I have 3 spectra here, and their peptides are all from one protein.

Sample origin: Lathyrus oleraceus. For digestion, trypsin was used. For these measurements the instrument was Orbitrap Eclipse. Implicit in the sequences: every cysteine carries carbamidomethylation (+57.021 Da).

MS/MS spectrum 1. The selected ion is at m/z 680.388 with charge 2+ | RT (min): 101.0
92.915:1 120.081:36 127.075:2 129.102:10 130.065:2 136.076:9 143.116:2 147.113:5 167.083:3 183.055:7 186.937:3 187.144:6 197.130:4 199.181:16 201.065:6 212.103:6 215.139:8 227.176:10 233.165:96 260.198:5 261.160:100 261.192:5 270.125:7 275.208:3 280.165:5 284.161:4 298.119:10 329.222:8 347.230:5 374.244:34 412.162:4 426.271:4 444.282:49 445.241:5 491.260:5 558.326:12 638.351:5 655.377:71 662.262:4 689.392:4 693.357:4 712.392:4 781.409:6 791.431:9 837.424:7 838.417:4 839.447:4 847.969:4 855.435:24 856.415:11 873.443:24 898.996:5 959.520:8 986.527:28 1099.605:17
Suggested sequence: FLILW[+31.9898]PNPSLK
Assignment confidence: 90%
What each peak is:
  147.113 y1
  260.198 y2
  347.230 y3
  444.282 y4
  558.326 y5
  655.377 y6
  873.443 y7
  986.527 y8
  1099.605 y9
  261.160 b2
  374.244 b3
  129.102 y1-H2O
  329.222 y3-H2O
  426.271 y4-H2O
  638.351 y6-NH3
  855.435 y7-H2O
  856.415 y7-NH3
  233.165 a2
  199.181 LI-CO internal
  212.103 PN internal
  227.176 LI internal
  120.081 Imm-F

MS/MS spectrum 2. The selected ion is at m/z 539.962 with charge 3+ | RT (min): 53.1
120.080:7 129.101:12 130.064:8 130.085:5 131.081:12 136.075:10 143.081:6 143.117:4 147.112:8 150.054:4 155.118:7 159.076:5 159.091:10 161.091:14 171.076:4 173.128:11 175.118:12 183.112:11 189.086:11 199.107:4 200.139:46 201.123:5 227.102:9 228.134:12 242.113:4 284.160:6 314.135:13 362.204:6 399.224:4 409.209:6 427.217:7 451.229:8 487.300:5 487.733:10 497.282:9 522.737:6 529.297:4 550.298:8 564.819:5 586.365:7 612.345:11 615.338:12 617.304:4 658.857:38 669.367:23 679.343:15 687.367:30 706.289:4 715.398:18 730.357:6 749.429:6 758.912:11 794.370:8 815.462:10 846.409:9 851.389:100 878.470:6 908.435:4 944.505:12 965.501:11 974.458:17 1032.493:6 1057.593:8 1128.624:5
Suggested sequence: TSLSTALEKPLN[+0.9840]NTK
Assignment confidence: 90%
What each peak is:
  147.112 y1
  362.204 y3
  687.367 y6
  815.462 y7
  944.505 y8
  1057.593 y9
  529.297 y9^2
  1128.624 y10
  564.819 y10^2
  615.338 y11^2
  658.857 y12^2
  715.398 y13^2
  758.912 y14^2
  189.086 b2
  129.101 y1-H2O
  130.085 y1-NH3
  399.224 y7-H2O^2
  171.076 b2-H2O
  284.160 b3-H2O
  161.091 a2

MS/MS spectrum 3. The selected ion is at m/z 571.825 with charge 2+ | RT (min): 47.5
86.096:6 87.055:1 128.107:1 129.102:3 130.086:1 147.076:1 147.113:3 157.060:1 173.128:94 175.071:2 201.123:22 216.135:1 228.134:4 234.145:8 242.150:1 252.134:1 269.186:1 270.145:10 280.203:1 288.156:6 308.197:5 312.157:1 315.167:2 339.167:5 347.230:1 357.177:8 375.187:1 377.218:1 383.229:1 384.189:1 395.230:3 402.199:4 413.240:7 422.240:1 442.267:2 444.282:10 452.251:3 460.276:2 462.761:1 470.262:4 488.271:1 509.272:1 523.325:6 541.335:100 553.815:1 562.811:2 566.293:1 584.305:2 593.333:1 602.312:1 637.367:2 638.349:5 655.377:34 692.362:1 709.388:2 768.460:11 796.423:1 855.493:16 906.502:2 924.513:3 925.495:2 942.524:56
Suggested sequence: SLSSLNPPISK
Assignment confidence: 99%
What each peak is:
  147.113 y1
  234.145 y2
  347.230 y3
  444.282 y4
  541.335 y5
  655.377 y6
  768.460 y7
  855.493 y8
  942.524 y9
  201.123 b2
  288.156 b3
  375.187 b4
  488.271 b5
  602.312 b6
  796.423 b8
  129.102 y1-H2O
  130.086 y1-NH3
  216.135 y2-H2O
  523.325 y5-H2O
  637.367 y6-H2O
  638.349 y6-NH3
  924.513 y9-H2O
  925.495 y9-NH3
  462.761 y9-H2O^2
  270.145 b3-H2O
  357.177 b4-H2O
  470.262 b5-H2O
  584.305 b6-H2O
  173.128 a2
  460.276 a5
  147.076 SS-CO internal
  157.060 SS-H2O internal
  175.071 SS internal
  228.134 LN internal
  308.197 PPI internal
  315.167 SLN internal
  395.230 PPIS internal
  402.199 SSLN internal
  422.240 LNPP internal
  86.096 Imm-L/I
  87.055 Imm-N

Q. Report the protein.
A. DUF1995 domain-containing protein (KIW84_057013, A0A9D4X4Q5, Pisum sativum).

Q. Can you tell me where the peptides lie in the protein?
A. SLSSLNPPISK (70-80), TSLSTALEKPLNNTK (89-103), FLILWPNPSLK (154-164).

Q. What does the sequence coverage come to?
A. Coverage by residue: 37 of 344 (11%).